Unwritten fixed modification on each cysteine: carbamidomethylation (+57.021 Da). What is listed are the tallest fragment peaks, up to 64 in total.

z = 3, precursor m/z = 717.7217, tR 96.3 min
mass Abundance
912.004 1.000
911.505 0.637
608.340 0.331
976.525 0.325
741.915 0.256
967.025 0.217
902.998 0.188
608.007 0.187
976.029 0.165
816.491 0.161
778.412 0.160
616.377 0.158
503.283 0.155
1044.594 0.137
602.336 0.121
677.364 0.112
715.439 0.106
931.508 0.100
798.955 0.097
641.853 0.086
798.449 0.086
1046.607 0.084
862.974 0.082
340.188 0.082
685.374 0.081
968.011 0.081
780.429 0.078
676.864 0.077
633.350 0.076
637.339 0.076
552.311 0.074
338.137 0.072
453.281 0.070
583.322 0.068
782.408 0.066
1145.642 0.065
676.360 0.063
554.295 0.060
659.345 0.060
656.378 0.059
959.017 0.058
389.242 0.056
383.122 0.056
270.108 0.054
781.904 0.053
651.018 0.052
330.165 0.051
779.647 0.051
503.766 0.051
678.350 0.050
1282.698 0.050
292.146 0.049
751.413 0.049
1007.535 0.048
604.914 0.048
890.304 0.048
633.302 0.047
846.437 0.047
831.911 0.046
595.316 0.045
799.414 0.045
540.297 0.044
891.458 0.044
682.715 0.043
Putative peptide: SLEPEILSHTIDTVLNELK, probability 99%
Theoretical neutral mass: 2150.1471 Da
Backbone bonds with an ion: 15 of 18
Observed mass: 2150.143 Da
Stretches of unproven order: S1-L2, E17-K19
Assignments: y16++ iso1 = 912.004; y16++ = 911.505; y16+++ iso1 = 608.340; y17++ iso1 = 976.525; y13++ = 741.915; y17-H2O++ = 967.025; y16-NH3++ = 902.998; y16+++ = 608.007; y17++ = 976.029; y7 = 816.491; y5 = 616.377; y4 = 503.283; y9 = 1044.594; internal-PEILSH = 677.364; y6 = 715.439; y8 = 931.508; y14++ iso1 = 798.955; y11++ = 641.853; y14++ = 798.449; y15++ = 862.974; internal-LEP = 340.188; y12++ = 685.374; y12-NH3++ = 676.864; y11-NH3++ = 633.350; y10 = 1145.642; y12-H2O++ = 676.360; b10++ = 554.295; b12-H2O++ = 659.345; y3 = 389.242; y17+++ = 651.018; b3 = 330.165; b9++ = 503.766; y11 = 1282.698

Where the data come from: Species: Adineta vaga. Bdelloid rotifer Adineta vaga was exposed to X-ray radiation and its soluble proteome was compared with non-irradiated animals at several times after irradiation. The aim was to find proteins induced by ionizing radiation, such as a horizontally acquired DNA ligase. Sample details: material: whole animal soluble protein extract. Enzyme: trypsin. Spectra from timsTOF Pro.